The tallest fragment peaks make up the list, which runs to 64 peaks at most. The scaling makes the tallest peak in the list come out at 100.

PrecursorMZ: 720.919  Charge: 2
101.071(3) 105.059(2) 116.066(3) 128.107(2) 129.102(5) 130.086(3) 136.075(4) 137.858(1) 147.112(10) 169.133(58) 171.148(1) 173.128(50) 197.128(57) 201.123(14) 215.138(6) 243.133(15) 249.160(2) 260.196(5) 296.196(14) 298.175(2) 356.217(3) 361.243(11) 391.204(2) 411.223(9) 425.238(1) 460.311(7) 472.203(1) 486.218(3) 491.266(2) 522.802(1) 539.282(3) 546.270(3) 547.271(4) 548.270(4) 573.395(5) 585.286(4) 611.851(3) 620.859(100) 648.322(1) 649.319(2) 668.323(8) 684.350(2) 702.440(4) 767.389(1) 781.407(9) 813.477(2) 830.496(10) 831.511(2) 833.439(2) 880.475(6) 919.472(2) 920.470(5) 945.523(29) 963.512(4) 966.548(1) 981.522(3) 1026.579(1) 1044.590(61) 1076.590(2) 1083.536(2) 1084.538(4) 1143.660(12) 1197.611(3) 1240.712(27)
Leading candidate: TVPVVDQEIVTLK
ID confidence: 0.99
Not ruled out: none in contention
PTMs: none | Theoretical neutral mass: 1439.8235 Da | Explained intensity: 87% | Backbone bonds with an ion: 11 of 12 | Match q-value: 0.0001 | Protein match: Lipoxygenase (AXG93_2507s1220, A0A176W5K5) | Protein positions: 95-107 | Neutral mass: 1439.823 Da
Ions assigned:
ion	m/z
y1	147.11
y2	260.20
y3	361.24
y4	460.31
y5	573.40
y6	702.44
y7	830.50
y8	945.52
y9	1044.59
y9^2	522.80
y10	1143.66
y11	1240.71
y11^2	620.86
b2	201.12
b3	298.18
b9	981.52
y1-H2O	129.10
y1-NH3	130.09
y7-NH3	813.48
y9-H2O	1026.58
y11-H2O^2	611.85
b9-H2O	963.51
a2	173.13
int VP-CO	169.13
int VP	197.13
int TL	215.14
int EI	243.13
int VPV	296.20
int PVVD	411.22
int VDQE	472.20
int DQEI	486.22
int PVVDQ	539.28
int PVVDQE	668.32
imm Q	101.07

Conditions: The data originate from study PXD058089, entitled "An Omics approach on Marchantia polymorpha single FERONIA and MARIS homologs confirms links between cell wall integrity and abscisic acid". This one is from Marchantia polymorpha. Proteins were subjected to digestion with trypsin. These are HCD spectra acquired on Q Exactive Plus.